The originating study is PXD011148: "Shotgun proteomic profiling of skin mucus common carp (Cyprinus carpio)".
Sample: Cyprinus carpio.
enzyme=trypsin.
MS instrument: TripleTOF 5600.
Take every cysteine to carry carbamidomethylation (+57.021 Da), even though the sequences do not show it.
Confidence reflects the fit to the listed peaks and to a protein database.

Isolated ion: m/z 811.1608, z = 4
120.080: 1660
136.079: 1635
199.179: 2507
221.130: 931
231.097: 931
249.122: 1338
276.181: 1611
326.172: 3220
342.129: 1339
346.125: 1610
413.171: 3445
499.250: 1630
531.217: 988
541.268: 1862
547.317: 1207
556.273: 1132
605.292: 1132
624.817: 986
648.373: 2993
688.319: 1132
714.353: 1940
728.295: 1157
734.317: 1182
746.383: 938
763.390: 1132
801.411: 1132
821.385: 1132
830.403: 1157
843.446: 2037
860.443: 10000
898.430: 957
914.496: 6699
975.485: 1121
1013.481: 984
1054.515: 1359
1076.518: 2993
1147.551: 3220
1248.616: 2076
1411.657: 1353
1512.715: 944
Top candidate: IIFKPEDAPIDTELFTYTATDPDTGKSQK
Posterior probability: 0.90
PTMs: none | Formula: C146H225N33O50 | Calculated monoisotopic mass: 3240.6078 Da | Intensity explained: 71% | Bond coverage: 13 of 28 | Precursor neutral mass: 3240.614 Da | Order not fixed by the main ion series: I1-D7, P9-L14, G25-K29
Fragment annotation:
120.08  immonium F
199.18  a2
221.13  internal FT-CO
231.10  internal TE
249.12  internal FT
326.17  internal PID
342.13  internal PED
346.13  internal DTE
499.25  internal PDTGK
547.32  y5
624.82  y12 2+
648.37  y6
763.39  y7
821.39  y15-H2O 2+
830.40  y15 2+
843.45  b7
860.44  y8
914.50  b8
975.49  y9
1076.52  y10
1147.55  y11
1248.62  y12
1411.66  y13
1512.72  y14